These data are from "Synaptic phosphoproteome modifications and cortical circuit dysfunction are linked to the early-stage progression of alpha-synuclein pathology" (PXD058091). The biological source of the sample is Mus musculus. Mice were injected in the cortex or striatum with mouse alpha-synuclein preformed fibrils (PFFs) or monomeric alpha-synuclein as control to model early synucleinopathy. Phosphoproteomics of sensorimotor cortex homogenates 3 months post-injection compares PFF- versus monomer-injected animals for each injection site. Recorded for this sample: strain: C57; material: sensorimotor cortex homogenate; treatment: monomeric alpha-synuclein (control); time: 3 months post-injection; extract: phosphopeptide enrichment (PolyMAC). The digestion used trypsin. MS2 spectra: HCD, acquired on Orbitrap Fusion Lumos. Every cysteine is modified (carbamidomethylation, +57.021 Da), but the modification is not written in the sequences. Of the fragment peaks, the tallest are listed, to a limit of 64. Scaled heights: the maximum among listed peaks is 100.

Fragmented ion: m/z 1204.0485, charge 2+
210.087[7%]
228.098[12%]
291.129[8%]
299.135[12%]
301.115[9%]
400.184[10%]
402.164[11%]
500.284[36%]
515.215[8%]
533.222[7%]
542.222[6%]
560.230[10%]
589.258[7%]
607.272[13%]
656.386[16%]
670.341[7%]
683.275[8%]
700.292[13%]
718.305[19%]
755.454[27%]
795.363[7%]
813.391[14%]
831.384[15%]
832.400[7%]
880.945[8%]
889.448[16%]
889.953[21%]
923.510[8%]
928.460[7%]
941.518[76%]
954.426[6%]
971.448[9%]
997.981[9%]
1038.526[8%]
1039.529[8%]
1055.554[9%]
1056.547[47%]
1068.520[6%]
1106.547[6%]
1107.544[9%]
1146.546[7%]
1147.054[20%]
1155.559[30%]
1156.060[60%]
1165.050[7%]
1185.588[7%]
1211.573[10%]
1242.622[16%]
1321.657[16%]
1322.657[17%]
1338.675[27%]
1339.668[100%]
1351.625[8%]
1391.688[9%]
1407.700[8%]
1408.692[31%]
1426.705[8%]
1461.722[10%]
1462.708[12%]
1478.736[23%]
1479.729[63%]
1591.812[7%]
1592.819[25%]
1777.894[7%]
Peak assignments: y5 500.284, y6 656.386, y7 755.454, y9 941.518, y10 1055.554, y13 1338.675, b6 533.222, b8 718.305, b9 831.384, y9-H2O 923.510, y10-NH3 1038.526, y13-NH3 1321.657, y14-H3PO4 1407.700, y15-H3PO4 1478.736, y16-H3PO4 1591.812, b3-H2O 228.098, b4-H2O 299.135, b5-H2O 400.184, b6-H2O 515.215, b8-H2O 700.292, b11-H3PO4 971.448, int. DGQ 301.115, int. TDGQ 402.164, y10-NH3 iso1 1039.529, y13-NH3 iso1 1322.657
Plausible peptides:
1) ASSATDGQLAS[+79.9663]PGENGEVRPGQAK - 0.90
Formula: C94H156N31O41P | Mass error: +0.5 ppm | Share of listed intensity explained: 38% | Cleavages seen: 9 of 23 | Precursor neutral mass: 2406.082 Da | Order not shown by the fragments: A1-D6, G7-Q8, A10-S11, P12-E14, G16-E17, P20-K24